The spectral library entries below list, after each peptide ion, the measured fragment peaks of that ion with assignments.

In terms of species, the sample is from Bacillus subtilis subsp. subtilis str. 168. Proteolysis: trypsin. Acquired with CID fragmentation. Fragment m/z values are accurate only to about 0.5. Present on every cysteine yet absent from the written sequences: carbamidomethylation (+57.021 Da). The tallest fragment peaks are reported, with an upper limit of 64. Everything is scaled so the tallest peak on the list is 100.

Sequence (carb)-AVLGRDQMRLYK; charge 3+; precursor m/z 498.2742
173.1 8
190.2 3
201.1 5
214.2 3 b2
255.1 4
272.0 2
286.3 2
303.2 4
385.3 3
411.1 3
419.9 8
427.5 2
447.8 31
455.1 2
460.5 4
462.7 7
467.0 3
467.9 2
468.8 9
469.5 3
471.7 3
475.7 2
476.5 11
480.2 5
481.1 3
482.6 2
484.1 37
486.5 5
487.3 4
488.2 2
489.1 14
489.8 2
546.4 4
575.1 6
576.2 5
576.9 2
579.3 3 y4
584.0 28 y9^2
588.4 3
596.6 100
597.2 37
602.2 3
625.7 3
626.6 2
631.7 10 y10-18^2 or y10-17^2
638.2 2
640.6 47 y10^2
652.2 2
655.4 3 b6
661.6 3
665.5 3
673.8 9 b11^2
674.5 5
681.2 2
682.9 4
683.5 4
690.2 19 y11^2
692.5 12 y5-18
693.4 3
794.5 3
805.5 15
806.5 4
822.5 3
850.6 2
Assignment confidence: 85%

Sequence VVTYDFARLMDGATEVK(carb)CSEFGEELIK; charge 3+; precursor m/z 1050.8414
416.2 15
417.2 13
502.4 14 y4
688.5 31 y6
692.0 29 y11^2
706.6 12
741.7 17 y12^2
776.9 16
827.0 14
835.4 55 y7 or b15^2
856.8 26 y14^2
876.3 11
896.6 11
912.4 22
920.7 20 y16^2
925.8 15
956.5 20
961.9 19
964.4 20 y8
965.5 21
966.5 13
978.0 22 y17^2
1020.0 14
1022.5 12
1025.1 27
1029.6 30
1030.7 58
1033.3 26
1036.7 100
1155.4 13
1178.1 13 y20^2
1194.7 12
1196.5 33 b10
1197.4 18 b10 13C
1211.6 79 y10
1212.7 36 y10 13C
1224.7 14
1225.5 24
1251.5 12
1263.3 12
1287.8 13
1311.7 23 b11
1312.7 17 b11 13C
1325.3 14 b23^2
1365.8 12
1368.4 14
1375.0 11
1382.7 33 y11
1383.8 17 y11 13C
1390.1 21 b24^2
1437.5 14
1439.8 46 b13
1440.8 18 b13 13C
1446.6 28 b25^2
1481.8 22 y12
1503.2 81 b26^2
1504.3 14
1544.8 22
1668.1 14
1669.9 16 b15
1684.8 28
1685.9 39
1769.0 27 b16
1770.0 14 b16 13C
Assignment confidence: 90%